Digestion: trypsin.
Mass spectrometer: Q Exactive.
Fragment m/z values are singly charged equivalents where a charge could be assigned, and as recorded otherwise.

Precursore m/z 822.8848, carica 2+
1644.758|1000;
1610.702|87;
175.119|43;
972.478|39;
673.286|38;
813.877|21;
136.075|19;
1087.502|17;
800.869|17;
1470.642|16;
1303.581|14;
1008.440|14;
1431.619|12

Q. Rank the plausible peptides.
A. [+57.0215]-RQSEDSTFYLGER
Assignment confidence: 85%

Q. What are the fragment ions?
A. 136.075: immonium Y | 175.119: y1 | 673.286: b5 | 813.877: precursor-H2O^2 | 972.478: y8 | 1008.440: b8 | 1087.502: y9 | 1303.581: y11 | 1431.619: y12 | 1470.642: b12 | 1644.758: precursor

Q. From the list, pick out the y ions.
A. y1, y8, y9, y11 and y12.

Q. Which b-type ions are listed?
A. b5, b8 and b12.

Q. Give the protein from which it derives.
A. Ceruloplasmin (CP, P00450), residues 720 to 732.